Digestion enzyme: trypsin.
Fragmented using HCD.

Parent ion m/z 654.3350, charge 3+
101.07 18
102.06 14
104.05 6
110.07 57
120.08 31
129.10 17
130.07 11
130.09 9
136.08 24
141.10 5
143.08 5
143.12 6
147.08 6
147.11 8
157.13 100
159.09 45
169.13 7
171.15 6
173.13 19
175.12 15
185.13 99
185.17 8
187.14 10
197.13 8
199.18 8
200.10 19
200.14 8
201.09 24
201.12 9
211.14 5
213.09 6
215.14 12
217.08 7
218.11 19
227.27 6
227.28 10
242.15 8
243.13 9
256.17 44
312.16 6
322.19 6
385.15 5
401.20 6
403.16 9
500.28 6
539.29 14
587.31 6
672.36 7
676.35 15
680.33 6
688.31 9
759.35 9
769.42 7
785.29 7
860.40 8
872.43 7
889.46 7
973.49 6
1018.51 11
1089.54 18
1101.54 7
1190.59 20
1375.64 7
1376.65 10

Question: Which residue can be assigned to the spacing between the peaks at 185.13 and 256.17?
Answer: Difference 71.04, in line with alanine (A) (residue mass 71.04).

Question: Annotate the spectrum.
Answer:
- 101.07: imm(Q)
- 102.06: imm(E)
- 110.07: imm(H)
- 143.08: int(AA)
- 157.13: a2
- 159.09: imm(W)
- 185.13: b2
- 187.14: int(IT-28)
- 197.13: int(IT-18)
- 200.10: y2-18
- 201.09: y2-17
- 215.14: int(IT)
- 217.08: int(TD)
- 218.11: y2
- 242.15: int(IQ)
- 256.17: b3
- 322.19: int(HAI)
- 385.15: int(TDW-18)
- 401.20: int(AITD)
- 403.16: int(TDW)
- 539.29: y5
- 676.35: y6
- 680.33: y12-17^2
- 889.46: y8
- 1018.51: y9
- 1089.54: y10
- 1190.59: y11

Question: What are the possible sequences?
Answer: LAAITDWTAENVHHAIQA, probability 0.99

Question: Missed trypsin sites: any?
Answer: Count: 0.

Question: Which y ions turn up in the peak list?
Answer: y2, y5, y6, y8, y9, y10 and y11.

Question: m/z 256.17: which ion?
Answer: The signal at m/z 256.17 is annotated b3: the first 3 residues (LAA), charge 1+.

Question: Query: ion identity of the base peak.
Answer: The identity of the m/z 157.13 peak is a2: the first 2 residues (LA), charge 1+, minus CO.